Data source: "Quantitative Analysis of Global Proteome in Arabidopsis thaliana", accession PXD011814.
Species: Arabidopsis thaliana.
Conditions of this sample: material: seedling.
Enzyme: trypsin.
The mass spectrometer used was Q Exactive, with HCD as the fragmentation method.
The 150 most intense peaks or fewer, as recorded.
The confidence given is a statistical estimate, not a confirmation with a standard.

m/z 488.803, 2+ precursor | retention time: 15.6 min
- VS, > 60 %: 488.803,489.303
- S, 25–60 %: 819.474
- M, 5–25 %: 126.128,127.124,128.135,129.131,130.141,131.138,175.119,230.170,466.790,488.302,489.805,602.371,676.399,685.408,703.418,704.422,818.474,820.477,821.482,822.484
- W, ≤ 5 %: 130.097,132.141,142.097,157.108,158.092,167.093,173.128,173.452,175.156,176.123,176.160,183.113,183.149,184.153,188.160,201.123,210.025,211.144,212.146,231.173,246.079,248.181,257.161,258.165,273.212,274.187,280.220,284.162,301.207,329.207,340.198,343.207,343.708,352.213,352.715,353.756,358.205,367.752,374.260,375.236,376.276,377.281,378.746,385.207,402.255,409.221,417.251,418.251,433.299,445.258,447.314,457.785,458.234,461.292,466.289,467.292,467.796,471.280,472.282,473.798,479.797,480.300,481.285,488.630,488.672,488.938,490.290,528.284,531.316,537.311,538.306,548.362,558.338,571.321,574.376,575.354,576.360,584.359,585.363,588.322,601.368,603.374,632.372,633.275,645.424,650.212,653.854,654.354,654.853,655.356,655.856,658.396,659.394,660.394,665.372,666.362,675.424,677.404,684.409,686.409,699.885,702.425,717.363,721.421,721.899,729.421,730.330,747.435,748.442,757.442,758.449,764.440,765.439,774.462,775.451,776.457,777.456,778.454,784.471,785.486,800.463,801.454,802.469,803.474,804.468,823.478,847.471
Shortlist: {"[+229.1629]-ATSLTVR": "90%"}
Chemical formula: C39[13C]4H78N11[15N]O13
Share of listed intensity explained: 67%
Cleavages seen: 5 of 6
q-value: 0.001
Neutral mass: 975.591 Da
Labelled peaks:
175.12: y1
274.19: y2
375.24: y3
575.35: y5
676.40: y6
301.21: b1
402.26: b2
602.37: b4
703.42: b5
157.11: y1-H2O
158.09: y1-NH3
257.16: y2-NH3
358.21: y3-NH3
471.28: b3-H2O
584.36: b4-H2O
685.41: b5-H2O
784.47: b6-H2O
273.21: a1
374.26: a2
461.29: a3
574.38: a4
675.42: a5
479.80: precursor-H2O++
488.80: precursor++
230.17: tag ion
126.13: reporter ion
127.12: reporter ion
128.14: reporter ion
129.13: reporter ion
130.14: reporter ion
131.14: reporter ion
132.14: reporter ion M+1
176.12: y1 M+1
231.17: tag ion M+1
258.17: y2-NH3 M+1
472.28: b3-H2O M+1
480.30: precursor-H2O++ M+1
489.30: precursor++ M+1
489.81: precursor++ M+2
576.36: y5 M+1
585.36: b4-H2O M+1
603.37: b4 M+1
677.40: y6 M+1
686.41: b5-H2O M+1
704.42: b5 M+1